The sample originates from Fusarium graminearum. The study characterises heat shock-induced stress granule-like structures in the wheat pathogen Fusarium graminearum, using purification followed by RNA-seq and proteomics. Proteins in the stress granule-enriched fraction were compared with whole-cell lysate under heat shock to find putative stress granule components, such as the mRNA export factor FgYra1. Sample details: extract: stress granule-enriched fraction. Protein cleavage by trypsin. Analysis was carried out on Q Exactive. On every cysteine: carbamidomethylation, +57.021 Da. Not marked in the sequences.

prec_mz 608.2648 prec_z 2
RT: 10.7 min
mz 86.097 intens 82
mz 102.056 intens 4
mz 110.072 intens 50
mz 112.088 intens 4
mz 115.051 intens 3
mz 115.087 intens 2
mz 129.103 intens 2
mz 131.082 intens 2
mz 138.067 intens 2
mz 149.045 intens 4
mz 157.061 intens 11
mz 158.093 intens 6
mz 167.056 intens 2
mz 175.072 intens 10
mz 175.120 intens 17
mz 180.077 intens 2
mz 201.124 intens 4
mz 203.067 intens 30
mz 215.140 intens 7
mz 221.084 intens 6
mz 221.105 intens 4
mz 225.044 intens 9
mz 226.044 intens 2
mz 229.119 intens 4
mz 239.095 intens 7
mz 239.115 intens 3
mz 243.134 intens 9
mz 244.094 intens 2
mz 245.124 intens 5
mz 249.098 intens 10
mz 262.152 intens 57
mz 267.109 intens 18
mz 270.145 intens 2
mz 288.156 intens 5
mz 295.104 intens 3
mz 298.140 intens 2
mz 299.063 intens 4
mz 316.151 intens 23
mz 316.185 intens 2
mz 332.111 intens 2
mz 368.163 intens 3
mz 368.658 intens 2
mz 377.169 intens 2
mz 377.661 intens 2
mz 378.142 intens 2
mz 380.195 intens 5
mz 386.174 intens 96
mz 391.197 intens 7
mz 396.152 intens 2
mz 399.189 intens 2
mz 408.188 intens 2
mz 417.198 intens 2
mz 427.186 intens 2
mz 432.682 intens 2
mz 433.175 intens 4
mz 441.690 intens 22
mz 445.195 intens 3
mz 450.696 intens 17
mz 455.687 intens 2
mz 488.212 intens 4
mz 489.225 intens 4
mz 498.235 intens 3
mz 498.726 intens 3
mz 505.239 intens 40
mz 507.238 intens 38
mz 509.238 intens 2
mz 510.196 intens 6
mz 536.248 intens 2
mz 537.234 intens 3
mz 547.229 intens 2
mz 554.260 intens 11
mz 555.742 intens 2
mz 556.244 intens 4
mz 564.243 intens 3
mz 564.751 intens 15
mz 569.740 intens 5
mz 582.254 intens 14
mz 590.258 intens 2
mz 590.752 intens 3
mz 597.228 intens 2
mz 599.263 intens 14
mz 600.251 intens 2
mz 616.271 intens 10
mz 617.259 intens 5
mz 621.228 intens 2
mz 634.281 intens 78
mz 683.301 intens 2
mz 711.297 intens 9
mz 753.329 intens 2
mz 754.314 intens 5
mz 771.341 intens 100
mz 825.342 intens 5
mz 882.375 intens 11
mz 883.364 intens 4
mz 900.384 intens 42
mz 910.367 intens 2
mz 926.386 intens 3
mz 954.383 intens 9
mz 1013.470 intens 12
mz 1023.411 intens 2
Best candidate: SDLEHENESR
Assignment confidence: 99%
Molecular formula: C47H74N16O22
Theoretical neutral mass: 1214.5164 Da
Error: -1.1 ppm
Intensity explained: 89%
Backbone bonds with an ion: 9 of 9
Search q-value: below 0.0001
Source protein: N-acetyltransferase domain-containing protein (FUG_LOCUS431746, A0A2H3FE47)
Organism: Gibberella zeae
Order taken from the database: none
Annotated peaks: imm(L/I) 86.097; imm(E) 102.056; imm(H) 110.072; imm(R-NH3) 112.088; y1-NH3 158.093; a2 175.072; y1 175.120; int DL-CO 201.124; b2 203.067; int LE-CO 215.140; int DL 229.119; int EH-CO 239.115; int LE 243.134; int EN 244.094; y2-NH3 245.124; int EH-H2O 249.098; y2 262.152; int EH 267.109; a3 288.156; b3-H2O 298.140; b3 316.151; y6-H2O²⁺ 377.169; y6-NH3²⁺ 377.661; int EHE-H2O 378.142; int LEH 380.195; y6²⁺ 386.174; y3 391.197; int EHE 396.152; a4 417.198; b4-H2O 427.186; y7-H2O²⁺ 441.690; b4 445.195; y7²⁺ 450.696; y4-NH3 488.212; y8-H2O²⁺ 498.235; y8-NH3²⁺ 498.726; y4 505.239; y8²⁺ 507.238; int LEHE 509.238; int EHEN 510.196; a5 554.260; y9-H2O²⁺ 555.742; y9-NH3²⁺ 556.244; b5-H2O 564.243; y9²⁺ 564.751; b5 582.254; p-H2O²⁺ 599.263; y5-H2O 616.271; y5-NH3 617.259; y5 634.281; a6 683.301; b6 711.297; y6-H2O 753.329; y6-NH3 754.314; y6 771.341; b7 825.342; y7-H2O 882.375; y7-NH3 883.364; y7 900.384; a8 926.386; b8 954.383; y8 1013.470; b9-H2O 1023.411